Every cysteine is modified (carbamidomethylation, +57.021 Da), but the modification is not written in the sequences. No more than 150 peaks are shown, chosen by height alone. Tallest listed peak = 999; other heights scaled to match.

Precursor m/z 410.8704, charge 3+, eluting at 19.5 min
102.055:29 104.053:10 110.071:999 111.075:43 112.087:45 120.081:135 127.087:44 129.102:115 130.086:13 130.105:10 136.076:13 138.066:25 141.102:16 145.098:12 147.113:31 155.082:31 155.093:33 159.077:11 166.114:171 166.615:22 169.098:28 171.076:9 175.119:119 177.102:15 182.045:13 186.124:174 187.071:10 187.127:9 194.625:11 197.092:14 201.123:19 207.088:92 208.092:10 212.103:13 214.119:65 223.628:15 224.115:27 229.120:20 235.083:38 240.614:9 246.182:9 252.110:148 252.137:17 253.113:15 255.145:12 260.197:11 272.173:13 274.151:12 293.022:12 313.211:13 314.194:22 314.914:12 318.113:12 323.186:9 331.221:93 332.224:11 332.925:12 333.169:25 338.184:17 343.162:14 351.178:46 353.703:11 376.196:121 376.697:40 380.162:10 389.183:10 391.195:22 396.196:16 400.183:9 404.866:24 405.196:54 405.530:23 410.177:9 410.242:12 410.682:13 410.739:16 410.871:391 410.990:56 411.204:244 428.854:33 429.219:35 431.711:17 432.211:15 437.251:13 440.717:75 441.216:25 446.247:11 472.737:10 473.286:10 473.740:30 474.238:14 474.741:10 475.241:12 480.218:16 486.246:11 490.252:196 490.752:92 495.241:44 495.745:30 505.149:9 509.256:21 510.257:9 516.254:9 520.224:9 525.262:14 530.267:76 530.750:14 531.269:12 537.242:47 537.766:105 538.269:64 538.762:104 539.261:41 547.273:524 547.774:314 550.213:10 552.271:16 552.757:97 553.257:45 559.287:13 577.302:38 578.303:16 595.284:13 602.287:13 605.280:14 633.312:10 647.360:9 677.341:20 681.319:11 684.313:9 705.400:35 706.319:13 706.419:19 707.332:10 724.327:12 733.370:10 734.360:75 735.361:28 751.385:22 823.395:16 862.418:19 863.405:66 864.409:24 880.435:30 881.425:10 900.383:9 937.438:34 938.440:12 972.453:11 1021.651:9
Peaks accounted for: y1 at 175.119, y2 at 331.221, y2^2 at 166.114, y3 at 446.247, y3^2 at 223.628, y4^2 at 274.151, y6 at 751.385, y6^2 at 376.196, y7 at 880.435, y7^2 at 440.717, y8^2 at 490.252, y9^2 at 547.273, b2 at 252.110, b3 at 351.178, b4 at 480.218, b4^2 at 240.614, b5 at 537.242, b6 at 684.313, b8 at 900.383, y2-H2O at 313.211, y2-NH3 at 314.194, y3-NH3 at 429.219, y4-NH3 at 530.267, y5-NH3 at 677.341, y6-H2O at 733.370, y6-NH3 at 734.360, y7-H2O at 862.418, y7-NH3 at 863.405, y7-H2O^2 at 431.711, y9-NH3^2 at 538.762, b2-NH3 at 235.083, b3-H2O at 333.169, a2 at 224.115, a3 at 323.186, precursor-H2O^3 at 404.866, precursor-NH3^3 at 405.196, precursor^3 at 410.871, internal EG-CO at 159.077, internal NV-CO at 186.124, internal EG at 187.071, internal VE-CO at 201.123, internal NV at 214.119, internal VE at 229.120, internal NVE at 343.162, internal NVEG at 400.183, imm E at 102.055, imm H at 110.071, imm R-NH3 at 112.087, imm F at 120.081, imm H+i at 111.075, y2^2+i at 166.615, internal NV-CO+i at 187.127, b2+i at 253.113, y2+i at 332.224, y6^2+i at 376.697, precursor-NH3^3+i at 405.530, precursor^3+i at 411.204, y7-H2O^2+i at 432.211, y7^2+i at 441.216, y8^2+i at 490.752, y4-NH3+i at 531.269, y9-NH3^2+i at 539.261, y9^2+i at 547.774, y6-NH3+i at 735.361, y7-NH3+i at 864.409
Top candidate: HNVEGFTDRR [99%]
Formula: C51H79N19O17
Theoretical neutral mass: 1229.5901 Da
Mass error: -0.6 ppm
Matched intensity: 74%
Backbone bonds with an ion: 9 of 9
Protein: Segment polarity protein dishevelled homolog DVL-3 (DVL3, Q92997)
Species: Homo sapiens
Observed mass: 1229.589 Da
Termini: one end was not made by the enzyme
Order not fixed by the main ion series: none

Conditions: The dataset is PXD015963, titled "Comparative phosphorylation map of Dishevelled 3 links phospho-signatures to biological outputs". Biological source: Homo sapiens. FLAG-DVL3 immunoprecipitation, SDS-PAGE band excision, trypsin then chymotrypsin in-gel digestion; 1/10 analysed directly, 9/10 TiO2 phosphopeptide enriched; nanoLC C18 65 min gradient, Orbitrap Elite top10 DDA with HCD. Sample details: strain: HEK293T; material: cells, anti-FLAG immunoprecipitate (DVL3 gel band); genotype: FLAG-DVL3 overexpression; treatment: CK2α co-expression; extract: unenriched digest. Protease for the digest: trypsin. Spectra from LTQ Orbitrap Elite, fragmentation method HCD.